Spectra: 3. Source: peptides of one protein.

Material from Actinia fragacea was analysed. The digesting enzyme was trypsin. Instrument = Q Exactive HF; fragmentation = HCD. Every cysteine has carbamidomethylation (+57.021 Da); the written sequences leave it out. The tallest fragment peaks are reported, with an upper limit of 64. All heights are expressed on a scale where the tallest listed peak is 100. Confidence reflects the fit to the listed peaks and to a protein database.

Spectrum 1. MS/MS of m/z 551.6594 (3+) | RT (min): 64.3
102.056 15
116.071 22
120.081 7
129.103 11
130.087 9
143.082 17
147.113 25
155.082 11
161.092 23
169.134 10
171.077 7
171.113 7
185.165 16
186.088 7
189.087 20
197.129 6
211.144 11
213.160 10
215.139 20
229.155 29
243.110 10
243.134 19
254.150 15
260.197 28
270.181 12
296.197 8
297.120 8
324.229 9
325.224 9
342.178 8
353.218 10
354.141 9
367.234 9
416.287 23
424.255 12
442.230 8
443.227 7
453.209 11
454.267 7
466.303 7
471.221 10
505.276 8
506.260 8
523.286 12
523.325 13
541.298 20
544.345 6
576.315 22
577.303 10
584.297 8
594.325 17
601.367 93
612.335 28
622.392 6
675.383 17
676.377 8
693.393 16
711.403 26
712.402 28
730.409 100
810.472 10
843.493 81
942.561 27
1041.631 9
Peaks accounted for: imm E at 102.056; y_1-H2O at 129.103; y_1-NH3 at 130.087; y_1 at 147.113; internal GP at 155.082; a_2 at 161.092; internal PV-CO at 169.134; b_2-H2O at 171.077; internal VA at 171.113; internal VL-CO at 185.165; internal GQ at 186.088; b_2 at 189.087; internal PV at 197.129; internal VL at 213.160; internal LE-CO at 215.139; internal GQG at 243.110; internal LE at 243.134; internal GPV at 254.150; y_2 at 260.197; internal VVA at 270.181; internal PVV at 296.197; internal GQGV at 342.178; internal GPVV at 353.218; internal PVVA at 367.234; y_4 at 416.287; b_5 at 442.230; internal PVVAV at 466.303; b_6-H2O at 523.286; b_6 at 541.298; y_5 at 544.345; b_7-H2O at 594.325; y_6 at 601.367; b_7 at 612.335; b_8-H2O at 693.393; b_8 at 711.403; y_7-H2O at 712.402; y_7 at 730.409; b_9 at 810.472; y_8 at 843.493; y_9 at 942.561; y_10 at 1041.631
Best match: STGPVVAVVLEGQGVIK
Match probability: 0.99

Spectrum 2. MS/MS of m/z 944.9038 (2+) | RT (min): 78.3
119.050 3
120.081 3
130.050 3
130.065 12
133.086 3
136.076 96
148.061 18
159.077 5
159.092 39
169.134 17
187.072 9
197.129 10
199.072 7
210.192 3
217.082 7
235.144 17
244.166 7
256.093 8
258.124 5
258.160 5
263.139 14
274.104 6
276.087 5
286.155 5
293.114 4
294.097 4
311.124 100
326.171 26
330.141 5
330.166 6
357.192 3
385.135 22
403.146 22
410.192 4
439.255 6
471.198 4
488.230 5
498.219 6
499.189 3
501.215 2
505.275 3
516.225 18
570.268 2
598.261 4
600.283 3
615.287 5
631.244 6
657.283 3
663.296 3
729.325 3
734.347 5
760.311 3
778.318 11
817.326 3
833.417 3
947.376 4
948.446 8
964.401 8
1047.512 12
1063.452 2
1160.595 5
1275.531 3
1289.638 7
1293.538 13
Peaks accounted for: imm F at 120.081; y_1-H2O at 130.050; imm Y at 136.076; y_1 at 148.061; a_2 at 159.077; imm W at 159.092; b_2 at 187.072; internal SE-H2O at 199.072; internal SE at 217.082; internal VY-CO at 235.144; b_3-H2O at 256.093; internal AW at 258.124; internal WV-CO at 258.160; internal VY at 263.139; b_3 at 274.104; internal WV at 286.155; y_2-H2O at 293.114; y_2 at 311.124; internal SGNA at 330.141; internal SEI at 330.166; internal AWV at 357.192; b_4-H2O at 385.135; b_4 at 403.146; y_3 at 410.192; b_5-H2O at 498.219; b_5 at 516.225; b_6 at 663.296; b_7-H2O at 760.311; b_7 at 778.318; b_8 at 964.401; b_12-H2O at 1275.531; b_12 at 1293.538
Best match: DASEIFDWSGNAWVYE
Match probability: 0.99

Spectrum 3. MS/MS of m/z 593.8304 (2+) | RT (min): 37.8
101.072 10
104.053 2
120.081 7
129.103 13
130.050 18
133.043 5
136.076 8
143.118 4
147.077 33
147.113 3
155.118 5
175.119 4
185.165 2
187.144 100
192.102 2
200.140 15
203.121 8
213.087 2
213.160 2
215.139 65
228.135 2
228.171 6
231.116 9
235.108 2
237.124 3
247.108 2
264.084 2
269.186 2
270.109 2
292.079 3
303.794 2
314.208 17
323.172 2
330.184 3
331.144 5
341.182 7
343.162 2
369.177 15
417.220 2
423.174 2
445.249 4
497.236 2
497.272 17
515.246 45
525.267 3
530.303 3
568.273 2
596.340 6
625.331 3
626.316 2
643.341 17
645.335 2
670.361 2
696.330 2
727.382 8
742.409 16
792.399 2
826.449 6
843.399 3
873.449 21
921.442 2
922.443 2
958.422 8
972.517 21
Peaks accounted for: imm Q at 101.072; imm M at 104.053; y_1-NH3 at 130.050; y_1 at 147.077; internal LV-CO at 185.165; a_2 at 187.144; internal VM-CO at 203.121; internal PD at 213.087; internal LV at 213.160; b_2 at 215.139; y_2-H2O at 228.135; internal VK at 228.171; internal VM at 231.116; internal PDG at 270.109; b_3 at 314.208; internal VMV at 330.184; internal KPD at 341.182; internal PDGV at 369.177; b_4 at 445.249; y_5-H2O at 497.236; y_5 at 515.246; y_6-H2O at 625.331; y_6-NH3 at 626.316; y_6 at 643.341; y_7 at 742.409; y_8 at 873.449; y_9 at 972.517
Best match: TLVMVKPDGVQ
Match probability: 0.99

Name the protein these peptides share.
Nucleoside diphosphate kinase (LOC116296968, A0A6P8I8H1, Actinia tenebrosa).

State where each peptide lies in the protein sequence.
TLVMVKPDGVQ (8-18), STGPVVAVVLEGQGVIK (70-86), DASEIFDWSGNAWVYE (136-151).

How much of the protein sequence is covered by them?
Coverage 29% (44/151 residues).